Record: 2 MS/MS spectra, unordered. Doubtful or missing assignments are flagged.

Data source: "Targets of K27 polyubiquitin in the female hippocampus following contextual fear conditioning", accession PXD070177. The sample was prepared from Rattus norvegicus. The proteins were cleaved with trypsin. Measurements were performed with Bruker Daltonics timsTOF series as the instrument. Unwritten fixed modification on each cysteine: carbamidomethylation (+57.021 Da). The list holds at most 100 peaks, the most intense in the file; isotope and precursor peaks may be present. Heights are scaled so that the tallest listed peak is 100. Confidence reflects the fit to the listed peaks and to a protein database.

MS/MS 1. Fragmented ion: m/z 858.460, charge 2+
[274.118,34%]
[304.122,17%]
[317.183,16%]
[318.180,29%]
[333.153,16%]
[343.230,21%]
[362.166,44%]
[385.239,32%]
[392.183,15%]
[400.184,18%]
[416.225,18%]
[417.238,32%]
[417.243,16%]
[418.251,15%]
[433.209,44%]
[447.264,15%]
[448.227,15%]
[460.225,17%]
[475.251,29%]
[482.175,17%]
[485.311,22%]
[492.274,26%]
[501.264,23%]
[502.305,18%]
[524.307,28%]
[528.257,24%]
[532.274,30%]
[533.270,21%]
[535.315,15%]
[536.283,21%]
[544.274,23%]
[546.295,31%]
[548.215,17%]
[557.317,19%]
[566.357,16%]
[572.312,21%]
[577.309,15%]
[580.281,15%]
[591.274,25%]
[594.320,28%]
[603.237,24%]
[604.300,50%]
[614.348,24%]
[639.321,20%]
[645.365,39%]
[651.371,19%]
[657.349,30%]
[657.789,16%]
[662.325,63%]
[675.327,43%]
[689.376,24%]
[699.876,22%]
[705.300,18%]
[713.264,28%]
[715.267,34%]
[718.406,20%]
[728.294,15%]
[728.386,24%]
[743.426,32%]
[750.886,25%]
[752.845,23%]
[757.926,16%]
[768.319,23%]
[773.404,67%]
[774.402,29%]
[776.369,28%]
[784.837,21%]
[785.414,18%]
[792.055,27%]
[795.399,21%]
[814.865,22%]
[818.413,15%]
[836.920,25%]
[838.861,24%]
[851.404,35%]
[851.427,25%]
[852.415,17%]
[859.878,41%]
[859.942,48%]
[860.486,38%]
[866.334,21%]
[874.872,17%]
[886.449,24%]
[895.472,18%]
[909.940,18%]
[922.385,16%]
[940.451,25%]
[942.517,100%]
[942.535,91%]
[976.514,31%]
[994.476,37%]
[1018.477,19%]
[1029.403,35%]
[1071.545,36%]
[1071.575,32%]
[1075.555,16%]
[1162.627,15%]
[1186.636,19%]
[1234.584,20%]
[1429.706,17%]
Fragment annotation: 942.517 [y8] | 536.283 [y9^2] | 699.876 [y12^2] | 773.404 [y13^2] | 318.180 [b3] | 417.243 [b4] | 532.274 [b5] | 645.365 [b6] | 1071.575 [b10]
Sequence: AVFVDLEPTVIDEIR
ID confidence: weak, 45%

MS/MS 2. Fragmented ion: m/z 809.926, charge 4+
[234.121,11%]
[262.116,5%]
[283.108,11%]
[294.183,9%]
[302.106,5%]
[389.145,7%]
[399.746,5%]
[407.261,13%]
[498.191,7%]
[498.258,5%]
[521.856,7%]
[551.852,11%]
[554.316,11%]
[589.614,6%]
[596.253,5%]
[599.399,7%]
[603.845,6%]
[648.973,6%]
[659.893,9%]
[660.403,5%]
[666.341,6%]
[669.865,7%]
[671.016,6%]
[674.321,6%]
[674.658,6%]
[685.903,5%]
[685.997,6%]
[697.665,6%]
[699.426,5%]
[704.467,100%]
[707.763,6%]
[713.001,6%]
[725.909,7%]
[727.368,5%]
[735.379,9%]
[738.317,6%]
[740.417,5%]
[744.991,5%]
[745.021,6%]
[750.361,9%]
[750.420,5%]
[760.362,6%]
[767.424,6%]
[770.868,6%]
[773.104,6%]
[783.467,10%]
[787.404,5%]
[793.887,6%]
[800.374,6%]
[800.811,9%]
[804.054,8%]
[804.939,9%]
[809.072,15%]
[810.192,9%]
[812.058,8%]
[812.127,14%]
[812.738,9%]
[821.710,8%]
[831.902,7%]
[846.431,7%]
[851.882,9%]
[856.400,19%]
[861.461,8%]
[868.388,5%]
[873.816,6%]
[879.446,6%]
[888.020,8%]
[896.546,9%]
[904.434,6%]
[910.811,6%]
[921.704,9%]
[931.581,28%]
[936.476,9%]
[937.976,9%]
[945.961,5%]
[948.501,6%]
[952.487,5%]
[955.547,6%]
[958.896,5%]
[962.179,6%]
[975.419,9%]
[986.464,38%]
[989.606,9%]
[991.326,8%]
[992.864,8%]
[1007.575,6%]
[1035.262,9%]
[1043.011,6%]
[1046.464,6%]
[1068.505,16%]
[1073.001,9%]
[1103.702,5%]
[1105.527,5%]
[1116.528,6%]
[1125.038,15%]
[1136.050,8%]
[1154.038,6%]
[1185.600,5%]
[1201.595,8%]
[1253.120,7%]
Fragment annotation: 294.183 [y2] | 407.261 [y3] | 704.467 [y6] | 931.581 [y8] | 831.902 [b14^2] | 1068.505 [b17^2] | 1125.038 [b18^2] | 750.361 [b18^3] | 812.058 [b20^3] | 389.145 [b4-H2O] | 904.434 [b15-H2O^2] | 1116.528 [b18-NH3^2]
Sequence: N(+0.98)FGSYVTHETKHFIYFYLGQVAILLFK
ID confidence: weak, 55%